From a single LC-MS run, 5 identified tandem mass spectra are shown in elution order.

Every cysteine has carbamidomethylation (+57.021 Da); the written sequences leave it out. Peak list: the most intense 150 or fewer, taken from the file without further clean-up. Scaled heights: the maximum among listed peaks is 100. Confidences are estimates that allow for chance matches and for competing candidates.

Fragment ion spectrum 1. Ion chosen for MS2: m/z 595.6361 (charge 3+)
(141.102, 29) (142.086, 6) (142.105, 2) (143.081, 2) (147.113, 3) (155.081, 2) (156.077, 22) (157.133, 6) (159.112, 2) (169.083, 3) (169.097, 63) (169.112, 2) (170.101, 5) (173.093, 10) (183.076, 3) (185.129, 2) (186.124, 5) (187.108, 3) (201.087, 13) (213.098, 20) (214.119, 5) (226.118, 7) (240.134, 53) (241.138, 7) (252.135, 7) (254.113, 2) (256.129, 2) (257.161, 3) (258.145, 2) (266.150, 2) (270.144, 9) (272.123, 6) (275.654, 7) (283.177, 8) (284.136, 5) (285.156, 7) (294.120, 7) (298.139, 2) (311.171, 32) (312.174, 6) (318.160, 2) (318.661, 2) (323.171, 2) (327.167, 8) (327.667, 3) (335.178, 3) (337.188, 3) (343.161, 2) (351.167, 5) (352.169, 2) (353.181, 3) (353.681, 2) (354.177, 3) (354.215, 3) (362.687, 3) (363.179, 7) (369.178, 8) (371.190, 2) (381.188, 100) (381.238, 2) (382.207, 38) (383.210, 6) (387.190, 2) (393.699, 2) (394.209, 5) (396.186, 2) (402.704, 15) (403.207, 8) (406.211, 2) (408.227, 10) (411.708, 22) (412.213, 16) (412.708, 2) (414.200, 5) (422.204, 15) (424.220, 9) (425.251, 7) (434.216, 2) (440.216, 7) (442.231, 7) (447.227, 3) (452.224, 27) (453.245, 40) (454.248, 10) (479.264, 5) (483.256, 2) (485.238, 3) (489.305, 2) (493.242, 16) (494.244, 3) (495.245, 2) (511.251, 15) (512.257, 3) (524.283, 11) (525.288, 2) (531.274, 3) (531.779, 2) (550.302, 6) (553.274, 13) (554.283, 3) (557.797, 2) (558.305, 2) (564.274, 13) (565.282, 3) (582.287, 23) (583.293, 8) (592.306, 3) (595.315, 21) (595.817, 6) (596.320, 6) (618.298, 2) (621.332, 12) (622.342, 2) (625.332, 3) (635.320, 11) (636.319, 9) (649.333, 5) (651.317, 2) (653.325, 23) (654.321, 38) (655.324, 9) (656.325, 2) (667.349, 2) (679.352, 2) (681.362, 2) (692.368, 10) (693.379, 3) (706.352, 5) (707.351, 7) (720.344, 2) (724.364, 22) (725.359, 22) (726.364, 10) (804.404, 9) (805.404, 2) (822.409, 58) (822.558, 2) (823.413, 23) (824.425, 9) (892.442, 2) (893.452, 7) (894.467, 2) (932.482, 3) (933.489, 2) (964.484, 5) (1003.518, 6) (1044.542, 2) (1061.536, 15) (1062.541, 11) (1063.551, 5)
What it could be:
#1 EAAPAAAAAPAAPATTAPAGH - 99%
PTMs: none | Elemental formula: C77H121N23O26 | Share of listed intensity explained: 77%
Explained peaks: y1 156.077, y2 213.098, y3 284.136, y4 381.188, y5 452.224, y6 553.274, y7 654.321, y8^2 363.179, y9 822.409, y9^2 411.708, y10 893.452, y10^2 447.227, y11 964.484, y12 1061.536, y12^2 531.274, b2 201.087, b3 272.123, b4 369.178, b5 440.216, b6 511.251, b7 582.287, b8 653.325, b9 724.364, b11 892.442, y8-18 707.351, y8-18^2 354.177, y9-18 804.404, y9-18^2 402.704, b2-18 183.076, b3-18 254.113, b4-18 351.167, b5-18 422.204, b6-18 493.242, b7-18 564.274, b8-18 635.320, b9-18 706.352, a2 173.093, a6 483.256, a8 625.332, int. AP-28 141.102, int. AA 143.081, int. AP 169.097, int. AAA 214.119, int. PAG 226.118, int. AAP 240.134, int. PAT-18 252.135, int. PAT 270.144, int. AAAA 285.156, int. AAPA 311.171, int. PAAP 337.188, int. PATT 371.190, int. PAAAA 382.207, int. PAAPA 408.227, int. PATTA 442.231, int. PAAAAA 453.245, int. AP-28+i 142.105, int. AP+i 170.101, int. AAP+i 241.138, int. AAPA+i 312.174, b4-18+i 352.169, int. PAAAA+i 383.210, y9-18^2+i 403.207, y9^2+i 412.213, int. PAAAAA+i 454.248, b6-18+i 494.244, b6-18+2i 495.245, b6+i 512.257, y12^2+i 531.779, b7-18+i 565.282, b7+i 583.293, b8-18+i 636.319, y7+i 655.324, y7+2i 656.325, y9-18+i 805.404, y9+i 823.413, y12+i 1062.541, y12+2i 1063.551

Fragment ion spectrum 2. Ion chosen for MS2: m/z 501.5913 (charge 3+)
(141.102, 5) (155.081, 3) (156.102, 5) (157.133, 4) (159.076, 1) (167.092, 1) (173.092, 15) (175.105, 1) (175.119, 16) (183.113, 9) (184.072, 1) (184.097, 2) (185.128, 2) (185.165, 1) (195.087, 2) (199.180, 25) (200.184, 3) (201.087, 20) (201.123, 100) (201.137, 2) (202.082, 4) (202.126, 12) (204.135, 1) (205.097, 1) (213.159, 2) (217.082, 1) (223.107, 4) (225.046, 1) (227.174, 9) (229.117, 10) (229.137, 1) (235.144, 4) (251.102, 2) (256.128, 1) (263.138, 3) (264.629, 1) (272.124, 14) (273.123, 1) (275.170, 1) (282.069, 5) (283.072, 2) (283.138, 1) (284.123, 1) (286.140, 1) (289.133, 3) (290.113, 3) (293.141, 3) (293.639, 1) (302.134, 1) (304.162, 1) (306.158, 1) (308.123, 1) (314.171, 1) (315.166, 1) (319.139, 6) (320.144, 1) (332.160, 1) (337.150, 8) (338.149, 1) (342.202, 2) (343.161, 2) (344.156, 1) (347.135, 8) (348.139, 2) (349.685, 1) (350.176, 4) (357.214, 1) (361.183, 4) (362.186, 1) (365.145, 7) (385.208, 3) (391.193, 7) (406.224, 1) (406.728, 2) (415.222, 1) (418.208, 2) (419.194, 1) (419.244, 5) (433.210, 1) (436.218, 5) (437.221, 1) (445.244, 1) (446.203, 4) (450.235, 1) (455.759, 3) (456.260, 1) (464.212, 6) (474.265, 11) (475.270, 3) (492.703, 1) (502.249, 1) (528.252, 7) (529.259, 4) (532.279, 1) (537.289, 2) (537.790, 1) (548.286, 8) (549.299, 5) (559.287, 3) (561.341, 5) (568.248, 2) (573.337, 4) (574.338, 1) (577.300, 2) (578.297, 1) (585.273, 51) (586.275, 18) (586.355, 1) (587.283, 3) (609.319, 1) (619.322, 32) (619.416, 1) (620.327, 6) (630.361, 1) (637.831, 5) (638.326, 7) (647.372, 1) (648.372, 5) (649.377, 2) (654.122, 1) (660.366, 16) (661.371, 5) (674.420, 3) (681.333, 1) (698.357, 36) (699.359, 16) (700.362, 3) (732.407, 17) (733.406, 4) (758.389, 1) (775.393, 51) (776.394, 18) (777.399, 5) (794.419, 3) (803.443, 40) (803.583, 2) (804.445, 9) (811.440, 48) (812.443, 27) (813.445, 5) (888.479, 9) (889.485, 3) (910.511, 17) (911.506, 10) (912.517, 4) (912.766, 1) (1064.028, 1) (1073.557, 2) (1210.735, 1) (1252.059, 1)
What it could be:
#1 DLGGSYVLIGHSER - 99%
PTMs: none | Elemental formula: C65H103N19O22 | Share of listed intensity explained: 46%
Explained peaks: y1 175.119, y2 304.162, y3 391.193, y4 528.252, y4^2 264.629, y5 585.273, y5^2 293.141, y6 698.357, y6^2 349.685, y7 811.440, y7^2 406.224, y8 910.511, y8^2 455.759, y9^2 537.289, y11^2 609.319, y12^2 637.831, b2 229.117, b3 286.140, b4 343.161, y5-17 568.248, y6-17 681.333, y7-17 794.419, a2 201.123, a4 315.166, int. GH-28 167.092, int. GGS-18 184.072, int. VL-28 185.165, int. GH 195.087, int. GGS 202.082, int. VL 213.159, int. SE 217.082, int. SY-28 223.107, int. YV-28 235.144, int. SY 251.102, int. YV 263.138, int. GSY-18 290.113, int. GSY 308.123, int. GGSY 365.145, a2+i 202.126, y5^2+i 293.639, y8^2+i 456.260, y4+i 529.259, y9^2+i 537.790, y5+i 586.275, y5+2i 587.283, y6+i 699.359, y6+2i 700.362, y7+i 812.443, y7+2i 813.445
Probably co-isolated: LLDSVIADR, charge 2, m/z 501.28; its peaks: b2 227.174, b3 342.202, y3 361.183, y4 474.265, y5 573.337, y6 660.366, y7 775.393, y8 888.479

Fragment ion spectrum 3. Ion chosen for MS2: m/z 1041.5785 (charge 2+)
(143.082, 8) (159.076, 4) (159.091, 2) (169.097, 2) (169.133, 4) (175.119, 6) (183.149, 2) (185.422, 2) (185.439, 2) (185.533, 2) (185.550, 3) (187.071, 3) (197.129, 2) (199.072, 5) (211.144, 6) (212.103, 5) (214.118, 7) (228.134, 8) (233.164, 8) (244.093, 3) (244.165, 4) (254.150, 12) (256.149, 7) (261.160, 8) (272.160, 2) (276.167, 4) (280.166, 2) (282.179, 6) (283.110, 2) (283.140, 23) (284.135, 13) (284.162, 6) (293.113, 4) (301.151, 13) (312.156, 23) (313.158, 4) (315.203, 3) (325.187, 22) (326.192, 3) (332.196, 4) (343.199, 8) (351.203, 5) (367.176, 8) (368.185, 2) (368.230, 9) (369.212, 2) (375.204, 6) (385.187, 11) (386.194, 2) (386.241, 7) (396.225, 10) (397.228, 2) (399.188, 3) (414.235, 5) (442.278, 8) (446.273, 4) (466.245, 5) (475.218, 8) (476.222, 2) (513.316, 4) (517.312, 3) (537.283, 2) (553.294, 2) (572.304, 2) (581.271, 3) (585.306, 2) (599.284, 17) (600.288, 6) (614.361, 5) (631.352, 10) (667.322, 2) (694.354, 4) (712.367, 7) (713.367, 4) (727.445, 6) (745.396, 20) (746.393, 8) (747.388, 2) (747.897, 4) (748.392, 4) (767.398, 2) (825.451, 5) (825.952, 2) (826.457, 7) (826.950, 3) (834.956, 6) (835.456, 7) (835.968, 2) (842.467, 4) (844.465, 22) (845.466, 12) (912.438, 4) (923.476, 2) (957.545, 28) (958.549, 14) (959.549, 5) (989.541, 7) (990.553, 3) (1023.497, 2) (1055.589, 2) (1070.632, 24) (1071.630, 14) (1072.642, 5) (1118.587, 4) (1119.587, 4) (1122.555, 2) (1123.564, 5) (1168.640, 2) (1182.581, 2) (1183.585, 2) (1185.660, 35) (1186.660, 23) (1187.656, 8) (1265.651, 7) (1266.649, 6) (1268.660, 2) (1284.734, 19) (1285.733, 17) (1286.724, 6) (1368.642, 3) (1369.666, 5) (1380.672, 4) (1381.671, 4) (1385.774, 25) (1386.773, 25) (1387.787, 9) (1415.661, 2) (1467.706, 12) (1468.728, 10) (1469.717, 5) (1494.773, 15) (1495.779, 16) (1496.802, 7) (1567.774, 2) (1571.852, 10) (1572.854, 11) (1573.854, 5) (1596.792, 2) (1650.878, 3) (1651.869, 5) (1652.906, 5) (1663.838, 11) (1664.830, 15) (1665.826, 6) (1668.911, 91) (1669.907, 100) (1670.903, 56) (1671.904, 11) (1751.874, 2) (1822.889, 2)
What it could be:
#1 AAASLPWTVDILVNNAGITR - 90%
PTMs: none | Elemental formula: C93H152N26O28 | Share of listed intensity explained: 64%
Explained peaks: y1 175.119, y2 276.167, y4 446.273, y5 517.312, y6 631.352, y7 745.396, y8 844.465, y9 957.545, y10 1070.632, y11 1185.660, y12 1284.734, y13 1385.774, y14 1571.852, y15 1668.911, y15^2 834.956, b2 143.082, b3 214.118, b4 301.151, b5 414.235, y8-18 826.457, y11-17 1168.640, y15-17 1651.869, b4-18 283.140, b5-18 396.225, a5 386.241, int. AS 159.076, int. LP-28 183.149, int. LP 211.144, int. ASL-18 254.150, int. ASL 272.160, int. AASL 343.199, int. PWT-18 367.176, int. ASLP 369.212, int. PWT 385.187, int. PWTVD 599.284, int. PWTVDI 712.367, W immonium 159.091, int. PWT+i 386.194, b5-18+i 397.228, int. PWTVD+i 600.288, int. PWTVDI+i 713.367, y7+i 746.393, y15^2+i 835.456, y8+i 845.466, y9+i 958.549, y9+2i 959.549, y10+i 1071.630, y10+2i 1072.642, y11+i 1186.660, y11+2i 1187.656, y12+i 1285.733, y13+i 1386.773, y13+2i 1387.787, y14+i 1572.854, y14+2i 1573.854, y15+i 1669.907, y15+2i 1670.903, y15+3i 1671.904
Probably co-isolated: IFASPVSDFEFDITAPGIR, charge 2, m/z 1041.53; its peaks: b2 261.160, b3 332.196, y4 442.278, y5 513.316, y6 614.361, y7 727.445, y9 989.541, y10 1118.587, y11 1265.651, y12 1380.672, y13 1467.706, y15 1663.838

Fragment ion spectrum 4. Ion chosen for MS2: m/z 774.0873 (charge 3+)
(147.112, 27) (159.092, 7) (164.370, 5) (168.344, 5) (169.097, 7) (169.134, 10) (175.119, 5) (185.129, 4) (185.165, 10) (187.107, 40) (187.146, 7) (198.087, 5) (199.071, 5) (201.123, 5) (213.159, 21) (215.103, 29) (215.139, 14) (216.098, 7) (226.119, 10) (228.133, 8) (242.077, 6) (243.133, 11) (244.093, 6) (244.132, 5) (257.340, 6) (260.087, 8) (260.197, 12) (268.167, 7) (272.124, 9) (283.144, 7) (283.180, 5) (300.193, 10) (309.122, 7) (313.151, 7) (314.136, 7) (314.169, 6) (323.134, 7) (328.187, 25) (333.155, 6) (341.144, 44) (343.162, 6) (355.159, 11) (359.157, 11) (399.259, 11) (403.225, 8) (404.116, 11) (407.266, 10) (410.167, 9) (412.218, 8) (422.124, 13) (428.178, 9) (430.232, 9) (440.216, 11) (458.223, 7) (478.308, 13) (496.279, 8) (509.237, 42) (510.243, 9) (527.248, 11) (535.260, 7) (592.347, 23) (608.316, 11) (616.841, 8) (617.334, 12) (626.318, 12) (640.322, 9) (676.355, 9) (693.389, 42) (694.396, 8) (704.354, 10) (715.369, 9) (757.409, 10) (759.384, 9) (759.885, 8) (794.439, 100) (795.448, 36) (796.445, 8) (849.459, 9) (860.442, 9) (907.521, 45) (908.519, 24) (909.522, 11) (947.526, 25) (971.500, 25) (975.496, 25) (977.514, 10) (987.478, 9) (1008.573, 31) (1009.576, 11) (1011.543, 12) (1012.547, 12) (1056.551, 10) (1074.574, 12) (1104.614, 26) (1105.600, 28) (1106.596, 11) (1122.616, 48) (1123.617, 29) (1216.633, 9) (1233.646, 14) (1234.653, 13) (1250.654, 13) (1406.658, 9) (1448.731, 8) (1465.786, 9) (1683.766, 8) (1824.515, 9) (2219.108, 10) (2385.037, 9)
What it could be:
#1 VDGSVSVLVDVQNTLTTNAFLK - 99%
PTMs: none | Elemental formula: C102H170N26O35 | Share of listed intensity explained: 64%
Explained peaks: y1 147.112, y2 260.197, y3 407.266, y4 478.308, y5 592.347, y6 693.389, y7 794.439, y8 907.521, y9 1008.573, y10 1122.616, b2 215.103, b3 272.124, b4 359.157, b5 458.223, b8 757.409, b10 971.500, y9-17^2 496.279, y10-18 1104.614, y10-17 1105.600, y11-17 1233.646, y11-18^2 616.841, y11-17^2 617.334, b4-18 341.144, b5-18 440.216, b6-18 527.248, b7-18 626.318, a2 187.107, a3 244.132, a5 430.232, int. VL-28 185.165, int. TL-28 187.146, int. NT-18 198.087, int. VL 213.159, int. TL 215.139, int. NT 216.098, int. VQ 228.133, int. DGS-18 242.077, int. DGS 260.087, int. SVL 300.193, int. VDV 314.169, int. LVD 328.187, int. NAF 333.155, int. DVQ 343.162, int. VSVL 399.259, y6+i 694.396, y7+i 795.448, y7+2i 796.445, y8+i 908.519, y8+2i 909.522, y9+i 1009.576, y10-17+i 1106.596, y10+i 1123.617, y11-17+i 1234.653

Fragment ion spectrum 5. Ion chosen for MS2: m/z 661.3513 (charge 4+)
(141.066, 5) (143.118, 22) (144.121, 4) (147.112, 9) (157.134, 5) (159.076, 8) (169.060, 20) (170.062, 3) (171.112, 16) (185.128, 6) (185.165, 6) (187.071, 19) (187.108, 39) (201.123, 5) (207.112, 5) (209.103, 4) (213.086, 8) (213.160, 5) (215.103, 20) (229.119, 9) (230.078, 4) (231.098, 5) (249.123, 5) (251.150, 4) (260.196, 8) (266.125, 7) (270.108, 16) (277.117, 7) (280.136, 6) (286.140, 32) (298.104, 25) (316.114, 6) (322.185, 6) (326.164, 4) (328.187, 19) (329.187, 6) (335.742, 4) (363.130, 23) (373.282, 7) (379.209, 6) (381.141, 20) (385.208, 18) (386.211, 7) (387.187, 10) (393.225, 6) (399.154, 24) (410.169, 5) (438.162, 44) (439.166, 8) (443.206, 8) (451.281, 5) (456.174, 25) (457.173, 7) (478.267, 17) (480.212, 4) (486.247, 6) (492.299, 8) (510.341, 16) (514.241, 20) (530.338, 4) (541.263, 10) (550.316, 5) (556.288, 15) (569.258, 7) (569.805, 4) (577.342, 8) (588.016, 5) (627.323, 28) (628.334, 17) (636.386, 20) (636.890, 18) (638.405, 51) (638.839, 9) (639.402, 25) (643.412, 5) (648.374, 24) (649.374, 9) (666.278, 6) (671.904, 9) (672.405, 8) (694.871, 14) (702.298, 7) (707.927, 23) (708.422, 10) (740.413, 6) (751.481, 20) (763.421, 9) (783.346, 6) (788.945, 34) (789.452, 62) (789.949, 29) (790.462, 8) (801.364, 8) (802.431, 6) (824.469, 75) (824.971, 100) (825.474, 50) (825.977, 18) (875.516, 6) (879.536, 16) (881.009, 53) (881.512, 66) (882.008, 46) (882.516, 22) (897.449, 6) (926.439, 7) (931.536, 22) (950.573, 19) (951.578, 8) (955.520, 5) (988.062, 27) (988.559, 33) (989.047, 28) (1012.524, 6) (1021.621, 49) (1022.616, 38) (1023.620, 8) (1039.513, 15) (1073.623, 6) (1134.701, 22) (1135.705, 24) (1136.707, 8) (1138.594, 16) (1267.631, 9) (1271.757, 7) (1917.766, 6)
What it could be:
#1 FEALAAHDALVEVSGALNSVAVSLMK - 90%
PTMs: none | Elemental formula: C117H192N30O37S | Share of listed intensity explained: 7%
Explained peaks: y1 147.112, y4 478.267, y5 577.342, y6 648.374, y13^2 638.839, y16^2 802.431, b2 277.117, b9 926.439, b10 1039.513, b11 1138.594, b11^2 569.805, b12 1267.631, a2 249.123, y6+i 649.374

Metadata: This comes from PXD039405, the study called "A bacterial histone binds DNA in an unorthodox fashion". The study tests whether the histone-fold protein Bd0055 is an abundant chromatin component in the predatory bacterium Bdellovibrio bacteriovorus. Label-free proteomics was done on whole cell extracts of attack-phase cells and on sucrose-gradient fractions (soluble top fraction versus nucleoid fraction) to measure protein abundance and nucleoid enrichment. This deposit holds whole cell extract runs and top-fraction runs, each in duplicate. Experimental condition: organism: Bdellovibrio bacteriovorus; material: cells; extract: whole cell extract; method: Q Exactive, HCD, 120 min gradient. The peptides result from digestion with trypsin. Spectra were acquired by HCD fragmentation.